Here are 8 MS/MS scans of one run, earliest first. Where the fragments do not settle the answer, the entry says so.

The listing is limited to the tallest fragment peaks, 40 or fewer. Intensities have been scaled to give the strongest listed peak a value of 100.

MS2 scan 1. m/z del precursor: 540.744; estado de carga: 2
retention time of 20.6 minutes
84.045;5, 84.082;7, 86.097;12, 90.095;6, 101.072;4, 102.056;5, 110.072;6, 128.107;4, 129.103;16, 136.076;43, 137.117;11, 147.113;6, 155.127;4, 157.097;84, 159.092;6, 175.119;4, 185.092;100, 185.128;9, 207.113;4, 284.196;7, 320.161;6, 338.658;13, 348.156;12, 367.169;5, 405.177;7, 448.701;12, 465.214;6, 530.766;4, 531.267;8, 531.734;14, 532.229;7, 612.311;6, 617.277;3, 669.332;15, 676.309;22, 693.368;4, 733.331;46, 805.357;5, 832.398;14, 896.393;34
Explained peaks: 147.11: y1 | 465.21: y4 | 676.31: y6 | 338.66: y6++ | 733.33: y7 | 367.17: y7++ | 896.39: y8 | 448.70: y8++ | 185.09: b2 | 348.16: b3 | 405.18: b4 | 129.10: y1-H2O | 612.31: y6-CH4SO | 669.33: y7-CH4SO | 832.40: y8-CH4SO | 157.10: a2 | 320.16: a3 | 531.73: p-H2O++ | 532.23: p-NH3++ | 84.08: imm. K-NH3 | 136.08: imm. Y
Shortlist:
- [Delta:H(2)C(2)]-SAYGPNGM[Oxidation]NK (moderate, 80%)
Neutral mass: 1079.473 Da

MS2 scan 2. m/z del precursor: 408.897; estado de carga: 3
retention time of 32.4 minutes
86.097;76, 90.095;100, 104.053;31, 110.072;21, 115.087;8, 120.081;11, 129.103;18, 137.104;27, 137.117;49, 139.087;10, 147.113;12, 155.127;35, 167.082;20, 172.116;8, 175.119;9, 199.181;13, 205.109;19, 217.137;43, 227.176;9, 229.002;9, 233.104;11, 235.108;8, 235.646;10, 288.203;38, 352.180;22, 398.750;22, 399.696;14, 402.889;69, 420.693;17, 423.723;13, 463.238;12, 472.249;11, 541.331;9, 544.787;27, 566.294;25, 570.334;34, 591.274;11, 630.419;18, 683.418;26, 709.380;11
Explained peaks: 155.13: y1 | 709.38: y5 | 423.72: y6++ | 544.79: y8++ | 137.12: y1-H2O | 420.69: b6-H2O++ | 402.89: p-H2O+++ | 86.10: imm. L/I | 110.07: imm. H
Shortlist:
- K[Label:13C(6)15N(2)]LEHC[Nethylmaleimide]NIVK[Label:13C(6)15N(2)] (weak, 55%)
Neutral mass: 1223.669 Da

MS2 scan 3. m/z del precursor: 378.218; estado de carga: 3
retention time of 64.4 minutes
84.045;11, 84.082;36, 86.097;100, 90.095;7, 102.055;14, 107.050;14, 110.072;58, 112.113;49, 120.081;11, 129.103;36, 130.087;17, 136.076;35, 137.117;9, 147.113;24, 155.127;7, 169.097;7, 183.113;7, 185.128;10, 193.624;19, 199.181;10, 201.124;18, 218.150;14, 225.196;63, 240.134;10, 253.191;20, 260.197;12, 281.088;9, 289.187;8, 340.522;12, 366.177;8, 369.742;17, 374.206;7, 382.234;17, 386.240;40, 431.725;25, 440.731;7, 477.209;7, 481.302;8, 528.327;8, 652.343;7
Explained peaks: 147.11: y1 | 218.15: y2 | 289.19: y3 | 386.24: y4 | 193.62: y4++ | 652.34: y6 | 440.73: y8++ | 253.19: b2 | 382.23: b3 | 481.30: b4 | 374.21: b6++ | 129.10: y1-H2O | 130.09: y1-NH3 | 201.12: y2-NH3 | 431.73: y8-H2O++ | 112.11: a1 | 225.20: a2 | 169.10: int PA | 240.13: int PAA | 366.18: int VEH | 84.05: imm. E-H2O | 84.08: imm. K-NH3 | 86.10: imm. L/I | 102.06: imm. E | 110.07: imm. H
Shortlist:
- [Delta:H(2)C(2)]-LLEVEHPAAK (strong, 85%)
Calculated monoisotopic mass: 1131.6288 Da | Bonds covered: 7 of 9 | Protein's organism: Drosophila melanogaster | Neutral mass: 1131.632 Da

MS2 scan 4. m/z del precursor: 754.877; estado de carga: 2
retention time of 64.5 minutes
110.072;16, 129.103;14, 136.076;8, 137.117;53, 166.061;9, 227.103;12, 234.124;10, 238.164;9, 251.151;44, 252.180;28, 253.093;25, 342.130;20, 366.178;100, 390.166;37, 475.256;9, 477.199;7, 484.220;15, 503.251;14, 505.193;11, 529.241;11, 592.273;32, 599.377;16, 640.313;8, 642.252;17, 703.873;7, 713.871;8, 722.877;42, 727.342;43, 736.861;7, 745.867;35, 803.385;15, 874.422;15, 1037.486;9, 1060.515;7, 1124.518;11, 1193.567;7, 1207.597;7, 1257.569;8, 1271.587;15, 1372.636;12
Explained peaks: 252.18: y2 | 803.39: y7 | 874.42: y8 | 1037.49: y9 | 1124.52: y10 | 1271.59: y11 | 1372.64: y12 | 238.16: b2 | 1257.57: b11 | 137.12: y1-H2O | 1060.52: y10-CH4SO | 1193.57: b11-CH4SO | 722.88: p-CH4SO++ | 745.87: p-H2O++ | 136.08: imm. Y
Shortlist:
- K[Label:13C(6)15N(2)]TFSYAGFEM[Oxidation]APK[Label:13C(6)15N(2)] (very strong, 99%)
Calculated monoisotopic mass: 1507.7352 Da | Bonds covered: 7 of 12 | Protein's organism: Drosophila melanogaster | Neutral mass: 1507.739 Da

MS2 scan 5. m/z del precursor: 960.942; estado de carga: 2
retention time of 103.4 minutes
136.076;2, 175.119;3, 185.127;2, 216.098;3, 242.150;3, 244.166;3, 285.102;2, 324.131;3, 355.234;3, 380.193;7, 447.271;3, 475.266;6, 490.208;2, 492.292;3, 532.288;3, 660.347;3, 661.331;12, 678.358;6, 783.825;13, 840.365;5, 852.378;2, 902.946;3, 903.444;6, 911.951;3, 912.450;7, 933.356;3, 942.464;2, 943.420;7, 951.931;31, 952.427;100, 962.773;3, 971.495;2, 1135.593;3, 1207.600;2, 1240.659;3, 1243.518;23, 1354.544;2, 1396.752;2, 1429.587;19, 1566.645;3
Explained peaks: 175.12: y1 | 490.21: y3 | 933.36: y6 | 1243.52: y9 | 1429.59: y11 | 1566.65: y12 | 783.83: y12++ | 840.37: y13++ | 242.15: b2 | 355.23: b3 | 492.29: b4 | 678.36: b6 | 1354.54: y10-H2O | 475.27: b4-NH3 | 532.29: b5-NH3 | 660.35: b6-H2O | 661.33: b6-NH3 | 971.50: b9-NH3 | 911.95: p-H3PO4++ | 951.93: p-H2O++ | 952.43: p-NH3++ | 324.13: int HGE | 136.08: imm. Y
Shortlist:
- QLLHGEPNVSY[Phospho]IC[Nethylmaleimide]SR (very strong, 99%)
Calculated monoisotopic mass: 1919.8601 Da | Bonds covered: 7 of 14 | Neutral mass: 1919.869 Da

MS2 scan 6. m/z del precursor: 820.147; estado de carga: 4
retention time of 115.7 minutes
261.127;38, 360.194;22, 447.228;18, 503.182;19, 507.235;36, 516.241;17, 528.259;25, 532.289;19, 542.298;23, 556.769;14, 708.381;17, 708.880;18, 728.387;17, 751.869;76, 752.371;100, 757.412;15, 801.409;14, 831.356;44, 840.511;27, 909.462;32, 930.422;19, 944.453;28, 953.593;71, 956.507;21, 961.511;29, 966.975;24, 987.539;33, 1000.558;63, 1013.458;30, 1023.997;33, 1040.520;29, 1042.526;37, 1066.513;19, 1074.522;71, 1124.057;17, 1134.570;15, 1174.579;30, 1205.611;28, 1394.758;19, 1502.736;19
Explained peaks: 909.46: y16++ | 966.98: y17++ | 1024.00: y18++ | 1074.52: y19++ | 1124.06: y20++ | 1174.58: y21++ | 944.45: y26+++ | 261.13: b2 | 360.19: b3 | 447.23: b4 | 831.36: b8 | 930.42: b9 | 1013.46: b10-H2O
Shortlist:
- IM[Oxidation]VSPDGDVTVTNDGATIMKLM[Dioxidation]EVDHEIAK (very weak, 25%)
- IM[Oxidation]VSPDGDVTVTNDGATIM[Dioxidation]KLMEVDHEIAK (very weak, 15%)
Neutral mass: 3276.559 Da

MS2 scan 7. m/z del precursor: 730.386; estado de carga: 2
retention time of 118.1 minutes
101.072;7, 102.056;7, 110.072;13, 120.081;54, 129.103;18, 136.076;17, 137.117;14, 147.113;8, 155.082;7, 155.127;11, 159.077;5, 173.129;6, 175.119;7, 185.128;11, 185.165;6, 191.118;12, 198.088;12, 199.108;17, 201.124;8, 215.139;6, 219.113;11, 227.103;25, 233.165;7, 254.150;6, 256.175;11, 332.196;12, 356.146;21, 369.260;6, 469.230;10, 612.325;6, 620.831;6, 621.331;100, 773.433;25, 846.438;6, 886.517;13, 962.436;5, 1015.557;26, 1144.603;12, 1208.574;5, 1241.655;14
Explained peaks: 155.13: y1 | 256.18: y2 | 369.26: y3 | 773.43: y7 | 886.52: y8 | 1015.56: y9 | 1144.60: y10 | 1241.66: y11 | 621.33: y11++ | 219.11: b2 | 137.12: y1-H2O | 612.33: y11-H2O++ | 191.12: a2 | 173.13: int IS-CO | 199.11: int PE-CO | 201.12: int IS | 215.14: int LT | 227.10: int PE | 356.15: int PEE | 469.23: int PEEI | 102.06: imm. E | 120.08: imm. F
Shortlist:
- FAPEEISSMVLTK[Label:13C(6)15N(2)] (very strong, 99%)
Calculated monoisotopic mass: 1458.7520 Da | Bonds covered: 8 of 12 | Neutral mass: 1458.757 Da

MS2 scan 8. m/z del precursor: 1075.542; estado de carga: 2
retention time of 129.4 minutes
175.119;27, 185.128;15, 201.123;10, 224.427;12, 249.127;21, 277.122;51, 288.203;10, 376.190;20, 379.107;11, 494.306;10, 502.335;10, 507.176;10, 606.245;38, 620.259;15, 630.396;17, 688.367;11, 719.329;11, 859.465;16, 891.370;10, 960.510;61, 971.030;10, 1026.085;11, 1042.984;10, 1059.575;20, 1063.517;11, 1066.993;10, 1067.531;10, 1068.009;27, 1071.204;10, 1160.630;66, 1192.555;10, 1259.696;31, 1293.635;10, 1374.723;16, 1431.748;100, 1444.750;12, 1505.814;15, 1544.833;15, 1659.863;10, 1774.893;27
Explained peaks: 175.12: y1 | 288.20: y2 | 502.34: y4 | 630.40: y6 | 859.47: y8 | 960.51: y9 | 1059.58: y10 | 1160.63: y11 | 1259.70: y12 | 1374.72: y13 | 1431.75: y14 | 1544.83: y15 | 1659.86: y16 | 1774.89: y17 | 277.12: b2 | 376.19: b3 | 606.25: b5 | 719.33: b6 | 891.37: b8 | 249.13: a2 | 201.12: int VT
Shortlist:
- M[Dioxidation]LVDDIGDVTVTNDGATILR (strong, 90%)
Calculated monoisotopic mass: 2149.0573 Da | Bonds covered: 15 of 19 | Protein's organism: Drosophila melanogaster | Neutral mass: 2149.069 Da

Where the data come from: The analysed material came from Drosophila melanogaster. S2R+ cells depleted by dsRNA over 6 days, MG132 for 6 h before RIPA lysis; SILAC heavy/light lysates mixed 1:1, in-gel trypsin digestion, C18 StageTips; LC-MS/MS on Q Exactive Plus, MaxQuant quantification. Recorded for this sample: strain: S2R+; material: cells; silac mix: Hakai knockdown (heavy) vs lacZ control knockdown (light), forward. Proteolysis was carried out with trypsin. The fragmentation method was HCD, and the measurements were made on Q Exactive Plus.